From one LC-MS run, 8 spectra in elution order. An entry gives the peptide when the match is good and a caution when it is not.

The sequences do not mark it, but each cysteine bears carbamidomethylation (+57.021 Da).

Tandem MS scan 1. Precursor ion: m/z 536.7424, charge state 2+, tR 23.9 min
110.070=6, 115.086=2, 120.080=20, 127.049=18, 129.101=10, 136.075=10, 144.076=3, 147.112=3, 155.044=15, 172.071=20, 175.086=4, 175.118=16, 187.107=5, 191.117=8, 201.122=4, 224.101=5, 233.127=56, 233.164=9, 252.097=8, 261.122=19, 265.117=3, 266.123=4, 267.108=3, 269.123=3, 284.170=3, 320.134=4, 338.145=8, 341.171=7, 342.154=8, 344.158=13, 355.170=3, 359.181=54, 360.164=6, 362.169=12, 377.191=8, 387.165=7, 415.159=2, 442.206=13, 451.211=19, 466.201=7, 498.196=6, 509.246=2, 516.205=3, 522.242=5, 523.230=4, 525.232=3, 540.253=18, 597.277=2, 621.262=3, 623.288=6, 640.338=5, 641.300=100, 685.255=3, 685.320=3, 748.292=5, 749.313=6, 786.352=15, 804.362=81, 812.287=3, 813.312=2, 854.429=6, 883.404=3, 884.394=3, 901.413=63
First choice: GNPYTYW(+15.99)R
Confidence in the match: 75%
Peak labels:
136.08: immonium Y
144.08: a2
155.04: b2-NH3
172.07: b2
175.12: y1
233.13: PY-CO internal
252.10: b3-NH3
261.12: PY internal
265.12: YT internal
269.12: b3
344.16: PYT-H2O internal
359.18: y2-H2O
360.16: y2-NH3
362.17: PYT internal
377.19: y2
415.16: b4-NH3
442.21: y6-H2O++
451.21: y6++
516.21: b5-NH3
522.24: y3-H2O
523.23: y3-NH3
525.23: PYTY internal
540.25: y3
623.29: y4-H2O
641.30: y4
786.35: y5-H2O
804.36: y5
883.40: y6-H2O
884.39: y6-NH3
901.41: y6

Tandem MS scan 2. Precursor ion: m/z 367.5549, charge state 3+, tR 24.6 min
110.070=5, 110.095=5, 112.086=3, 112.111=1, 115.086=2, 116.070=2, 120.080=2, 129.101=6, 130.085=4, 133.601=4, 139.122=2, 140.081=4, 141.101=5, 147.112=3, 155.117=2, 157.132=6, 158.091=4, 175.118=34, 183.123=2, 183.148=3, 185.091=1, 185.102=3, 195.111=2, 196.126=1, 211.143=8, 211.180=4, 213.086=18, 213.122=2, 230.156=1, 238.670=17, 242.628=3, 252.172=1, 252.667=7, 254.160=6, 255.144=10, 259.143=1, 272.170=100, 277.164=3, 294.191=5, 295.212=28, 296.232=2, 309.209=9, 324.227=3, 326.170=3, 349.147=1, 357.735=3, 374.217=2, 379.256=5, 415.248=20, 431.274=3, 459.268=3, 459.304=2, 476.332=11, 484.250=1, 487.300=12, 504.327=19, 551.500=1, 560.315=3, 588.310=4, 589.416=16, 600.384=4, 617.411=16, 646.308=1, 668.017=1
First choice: (+26.02)-KYAGAAKLPR
Confidence in the match: 55%
Peak labels:
112.09: immonium R-NH3
155.12: b1
158.09: y1-NH3
175.12: y1
195.11: b3++
254.16: y2-H2O
255.14: y2-NH3
259.14: b5++
272.17: y2
415.25: b8++
560.32: a6
588.31: b6

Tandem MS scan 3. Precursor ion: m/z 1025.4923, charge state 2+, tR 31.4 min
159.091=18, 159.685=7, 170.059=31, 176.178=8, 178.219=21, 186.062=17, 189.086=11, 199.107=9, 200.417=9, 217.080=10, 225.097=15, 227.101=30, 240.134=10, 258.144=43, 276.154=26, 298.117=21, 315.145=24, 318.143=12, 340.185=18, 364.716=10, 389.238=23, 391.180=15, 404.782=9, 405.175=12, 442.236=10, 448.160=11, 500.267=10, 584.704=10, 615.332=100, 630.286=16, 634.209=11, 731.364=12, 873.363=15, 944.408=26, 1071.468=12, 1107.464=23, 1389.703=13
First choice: IYSHENEAYVLDPELEK at M+1
Confidence in the match: 90%
Elemental formula: C92H137N21O32 | Bonds covered: 7 of 16 | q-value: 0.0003
Peak labels:
199.11: PE-CO internal
225.10: SH internal
227.10: PE internal
258.14: y2-H2O
276.15: y2
340.19: PEL internal
389.24: y3
500.27: y4-H2O
615.33: y5
630.29: b5
873.36: b7
944.41: b8
1107.46: b9

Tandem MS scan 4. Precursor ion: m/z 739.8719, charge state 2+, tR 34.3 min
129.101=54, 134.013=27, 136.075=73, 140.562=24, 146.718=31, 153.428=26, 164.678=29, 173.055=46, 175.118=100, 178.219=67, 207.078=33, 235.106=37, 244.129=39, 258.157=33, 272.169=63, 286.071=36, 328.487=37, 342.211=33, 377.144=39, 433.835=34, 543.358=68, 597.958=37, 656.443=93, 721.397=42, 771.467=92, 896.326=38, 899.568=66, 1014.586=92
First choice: GDEYDKDIALAIR
Confidence in the match: 99%
Elemental formula: C64H103N17O23 | Mass error: -8.1 ppm | Bonds covered: 7 of 12 | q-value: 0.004
Peak labels:
136.08: immonium Y
173.06: b2
175.12: y1
244.13: DK internal
342.21: y3-NH3
543.36: y5
656.44: y6
771.47: y7
899.57: y8
1014.59: y9

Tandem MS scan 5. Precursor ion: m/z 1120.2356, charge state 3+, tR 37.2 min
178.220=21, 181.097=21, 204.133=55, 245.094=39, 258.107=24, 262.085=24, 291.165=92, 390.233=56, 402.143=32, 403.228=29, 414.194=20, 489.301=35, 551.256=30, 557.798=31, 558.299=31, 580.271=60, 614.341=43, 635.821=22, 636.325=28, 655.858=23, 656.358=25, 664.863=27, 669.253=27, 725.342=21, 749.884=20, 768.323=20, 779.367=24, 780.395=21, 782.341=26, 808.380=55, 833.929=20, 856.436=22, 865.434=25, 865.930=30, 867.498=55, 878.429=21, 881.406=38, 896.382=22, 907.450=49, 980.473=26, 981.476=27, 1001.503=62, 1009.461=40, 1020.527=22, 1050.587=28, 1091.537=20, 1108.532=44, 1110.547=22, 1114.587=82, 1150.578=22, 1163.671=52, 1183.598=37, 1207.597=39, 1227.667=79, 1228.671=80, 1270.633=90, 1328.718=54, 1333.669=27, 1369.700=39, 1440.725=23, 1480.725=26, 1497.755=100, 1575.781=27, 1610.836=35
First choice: M(+15.99)PSGETRLILLTCSATIGAVSNSDHQLVVSGK at M+1
Confidence in the match: 95%
Next best: MP(+15.99)SGETRLILLTCSATIGAVSNSDHQLVVSGK at M+1 - 5%
The fragments leave the site open.
Elemental formula: C141H241N41O49S2 | Bonds covered: 17 of 31 | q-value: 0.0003
Peak labels (best match):
181.10: b2-CH4SO
204.13: y2
245.09: b2
262.09: TC internal
291.17: y3
390.23: y4
489.30: y5
557.80: b10++
558.30: b10++ isotope
614.34: b11++
635.82: y12++
636.33: y12++ isotope
655.86: b12-H2O++
656.36: b12-H2O++ isotope
664.86: b12++
865.43: b16-H2O++
865.93: b16-NH3++
867.50: y8
1001.50: b9
1050.59: b10-CH4SO
1114.59: b10
1163.67: b11-CH4SO
1183.60: y11
1227.67: b11
1228.67: b11 isotope
1270.63: y12
1328.72: b12
1369.70: y13
1440.73: y14
1480.73: y15-NH3
1497.76: y15
1575.78: b14
1610.84: y16

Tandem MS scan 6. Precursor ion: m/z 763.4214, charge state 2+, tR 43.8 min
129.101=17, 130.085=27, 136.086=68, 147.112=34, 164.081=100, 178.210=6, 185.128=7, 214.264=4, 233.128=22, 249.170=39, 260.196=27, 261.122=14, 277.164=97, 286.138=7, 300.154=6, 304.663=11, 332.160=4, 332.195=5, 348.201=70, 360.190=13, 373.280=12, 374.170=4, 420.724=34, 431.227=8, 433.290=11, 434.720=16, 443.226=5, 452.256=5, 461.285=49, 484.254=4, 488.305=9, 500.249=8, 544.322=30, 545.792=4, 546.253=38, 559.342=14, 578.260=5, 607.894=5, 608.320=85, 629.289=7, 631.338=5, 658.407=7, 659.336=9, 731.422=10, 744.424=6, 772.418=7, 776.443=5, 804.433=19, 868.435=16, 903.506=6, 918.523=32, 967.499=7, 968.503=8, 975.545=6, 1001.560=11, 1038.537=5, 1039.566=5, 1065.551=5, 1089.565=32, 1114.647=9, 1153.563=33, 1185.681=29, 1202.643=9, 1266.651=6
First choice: (+26.02)-HLALM(+15.99)PYVADLLK
Confidence in the match: 85%
Mass error: -6.0 ppm | Bonds covered: 11 of 12 | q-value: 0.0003
Peak labels:
129.10: y1-H2O
130.09: y1-NH3
136.09: a1
147.11: y1
164.08: b1
185.13: LA internal
233.13: PY-CO internal
249.17: a2
260.20: y2
261.12: PY internal
277.16: b2
286.14: VAD internal
300.15: ADL internal
332.16: ALM(+15.99) internal
348.20: b3
360.19: PYV internal
373.28: y3
431.23: PYVA internal
433.29: a4
434.72: b7++
461.29: b4
484.25: b8++
488.31: y4
544.32: b5-CH4SO
546.25: PYVAD internal
559.34: y5
608.32: b5
658.41: y6
659.34: PYVADL internal
731.42: prec-CH4SO++
804.43: b7-CH4SO
868.44: b7
903.51: b8-CH4SO
918.52: y8
967.50: b8
1001.56: y9-CH4SO
1038.54: b9
1065.55: y9
1089.57: b10-CH4SO
1114.65: y10-CH4SO
1153.56: b10
1185.68: y11-CH4SO
1202.64: b11-CH4SO
1266.65: b11

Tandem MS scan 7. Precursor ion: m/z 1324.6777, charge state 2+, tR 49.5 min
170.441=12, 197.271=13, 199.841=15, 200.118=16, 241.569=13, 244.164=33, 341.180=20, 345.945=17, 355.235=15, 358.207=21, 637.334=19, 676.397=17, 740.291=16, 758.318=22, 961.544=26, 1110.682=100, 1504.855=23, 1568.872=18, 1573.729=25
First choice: NTYQHGGISLEEMIIPFLVFNPK at M+1
Confidence in the match: 60%
Peak labels:
244.16: y2
341.18: y3-NH3
358.21: y3
758.32: b7
961.54: y8
1573.73: b14

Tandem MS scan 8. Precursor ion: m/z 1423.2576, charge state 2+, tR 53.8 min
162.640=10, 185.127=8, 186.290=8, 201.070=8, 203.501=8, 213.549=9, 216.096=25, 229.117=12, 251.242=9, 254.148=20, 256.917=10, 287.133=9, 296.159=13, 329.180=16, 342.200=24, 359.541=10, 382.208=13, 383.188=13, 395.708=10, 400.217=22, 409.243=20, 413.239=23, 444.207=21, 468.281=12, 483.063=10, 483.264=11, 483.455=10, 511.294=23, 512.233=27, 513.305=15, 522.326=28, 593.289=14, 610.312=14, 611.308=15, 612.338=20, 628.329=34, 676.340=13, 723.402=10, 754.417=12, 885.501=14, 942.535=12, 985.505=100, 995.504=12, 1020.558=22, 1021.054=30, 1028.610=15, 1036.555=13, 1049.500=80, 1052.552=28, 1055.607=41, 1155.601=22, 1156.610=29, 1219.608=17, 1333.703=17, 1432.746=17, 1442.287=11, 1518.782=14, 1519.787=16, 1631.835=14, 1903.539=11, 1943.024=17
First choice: LASQIDIPPTLLSYLGIPFETPM(+15.99)VGR at M+1
Confidence in the match: 85%
Elemental formula: C131H210N30O38S | Bonds covered: 9 of 25 | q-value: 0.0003
Peak labels:
185.13: b2
254.15: b3-H2O
287.13: ASQ internal
296.16: PPT internal
329.18: SQI internal
342.20: IDI internal
382.21: b4-H2O
383.19: b4-NH3
400.22: b4
409.24: IPPT internal
444.21: SQID internal
511.29: y5-CH4SO
513.31: b5
522.33: PPTLL internal
610.31: b6-H2O
611.31: b6-NH3
612.34: y6-CH4SO
628.33: b6
676.34: y6
723.40: b7-H2O
985.51: y9-CH4SO
995.50: y18-NH3++
1020.56: y19-CH4SO++
1021.05: y19-CH4SO++ isotope
1036.56: b10
1049.50: y9
1052.55: y19++
1155.60: y11-CH4SO
1156.61: y11-CH4SO isotope
1219.61: y11
1518.78: y14-CH4SO
1519.79: y14-CH4SO isotope

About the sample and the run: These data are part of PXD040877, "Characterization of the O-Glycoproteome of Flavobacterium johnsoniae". Material from Flavobacterium johnsoniae UW101 was analysed. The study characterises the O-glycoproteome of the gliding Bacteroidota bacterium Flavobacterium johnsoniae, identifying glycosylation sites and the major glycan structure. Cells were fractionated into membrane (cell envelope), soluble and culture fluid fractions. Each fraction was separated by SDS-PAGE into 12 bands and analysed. The sample: strain: UW101; material: soluble fraction; extract: SDS-PAGE gel bands, trypsin digest. The digesting enzyme was trypsin. MS used: Orbitrap Fusion Lumos.